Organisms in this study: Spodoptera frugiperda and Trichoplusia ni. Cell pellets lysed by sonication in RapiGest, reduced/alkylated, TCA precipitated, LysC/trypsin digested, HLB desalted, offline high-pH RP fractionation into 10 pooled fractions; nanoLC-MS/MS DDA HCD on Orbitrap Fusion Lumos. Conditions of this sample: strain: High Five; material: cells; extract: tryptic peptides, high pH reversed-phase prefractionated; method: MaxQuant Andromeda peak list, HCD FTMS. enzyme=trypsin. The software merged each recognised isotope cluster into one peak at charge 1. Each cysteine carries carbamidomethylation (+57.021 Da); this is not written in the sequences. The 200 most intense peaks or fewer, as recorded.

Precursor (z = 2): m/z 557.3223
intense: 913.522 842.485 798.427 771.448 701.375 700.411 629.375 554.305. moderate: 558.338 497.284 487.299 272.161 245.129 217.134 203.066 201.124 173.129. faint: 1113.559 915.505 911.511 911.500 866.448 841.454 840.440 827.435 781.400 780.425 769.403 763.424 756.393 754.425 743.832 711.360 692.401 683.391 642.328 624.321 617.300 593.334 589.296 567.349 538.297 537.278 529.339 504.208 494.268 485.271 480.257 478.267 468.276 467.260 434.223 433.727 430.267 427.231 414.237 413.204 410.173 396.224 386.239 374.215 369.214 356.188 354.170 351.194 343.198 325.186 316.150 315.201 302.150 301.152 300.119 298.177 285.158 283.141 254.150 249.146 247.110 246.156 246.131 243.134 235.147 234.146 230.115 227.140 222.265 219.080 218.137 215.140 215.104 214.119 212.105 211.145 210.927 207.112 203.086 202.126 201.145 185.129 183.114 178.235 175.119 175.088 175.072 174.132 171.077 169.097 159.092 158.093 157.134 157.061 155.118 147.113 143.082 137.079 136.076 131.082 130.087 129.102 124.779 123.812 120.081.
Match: SLAAAAAALQAR
Assignment confidence: 0.99
Modified residues: none
Calculated monoisotopic mass: 1112.6302 Da
Precursor mass error: -0.1 ppm
Identified fragments:
- int. AA, 143.082
- int. LA-CO, 157.134
- y1-NH3, 158.093
- a2, 173.129
- a2 isotope, 174.132
- y1, 175.119
- b2-H2O, 183.114
- int. LA, 185.129
- b2, 201.124
- b2 isotope, 202.126
- int. AAA, 214.119
- y2, 246.156
- b3-H2O, 254.150
- b3, 272.161
- int. AAAA, 285.158
- a4, 315.201
- b4-H2O, 325.186
- b4, 343.198
- y3, 374.215
- a5, 386.239
- b5-H2O, 396.224
- b5, 414.237
- b6-H2O, 467.260
- b6, 485.271
- y4, 487.299
- b7-H2O, 538.297
- y6, 629.375
- y7, 700.411
- y8-NH3, 754.425
- y8, 771.448
- y9, 842.485
- y10, 913.522